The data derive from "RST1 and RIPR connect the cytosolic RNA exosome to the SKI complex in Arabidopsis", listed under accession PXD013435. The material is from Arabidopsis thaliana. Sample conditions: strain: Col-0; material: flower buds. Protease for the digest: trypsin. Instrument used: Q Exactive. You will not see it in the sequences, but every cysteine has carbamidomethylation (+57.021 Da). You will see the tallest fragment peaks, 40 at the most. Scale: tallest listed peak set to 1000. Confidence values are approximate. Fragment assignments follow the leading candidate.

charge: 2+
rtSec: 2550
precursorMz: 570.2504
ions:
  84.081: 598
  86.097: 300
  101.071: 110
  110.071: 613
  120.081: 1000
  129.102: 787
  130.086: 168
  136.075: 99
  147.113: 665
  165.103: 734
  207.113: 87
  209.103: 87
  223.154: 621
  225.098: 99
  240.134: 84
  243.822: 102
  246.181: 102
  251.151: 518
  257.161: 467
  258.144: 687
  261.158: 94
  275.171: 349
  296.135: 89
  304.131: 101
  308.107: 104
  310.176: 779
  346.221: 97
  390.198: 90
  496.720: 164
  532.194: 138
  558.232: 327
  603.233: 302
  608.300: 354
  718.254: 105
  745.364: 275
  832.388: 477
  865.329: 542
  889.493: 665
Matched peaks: imm. K-17 = 84.08, imm. Q = 101.07, imm. H = 110.07, imm. F = 120.08, y1-18 = 129.10, y1-17 = 130.09, y1 = 147.11, HA internal = 209.10, SH internal = 225.10, y2-18 = 257.16, y2-17 = 258.14, y2 = 275.17, SHA internal = 296.14, b2 = 308.11, y3 = 390.20, y8^2 = 496.72, b4 = 532.19, b5 = 603.23, y5 = 608.30, y6 = 745.36, y7 = 832.39, b7 = 865.33
Candidates:
#1 FCSHAFDQK	99%
Modifications: only the fixed ones
Elemental formula: C50H70N14O15S
Monoisotopic mass: 1138.4866 Da
Precursor error: -0.3 ppm
Bond coverage: 8 of 8
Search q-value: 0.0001
Stretches of unproven order: none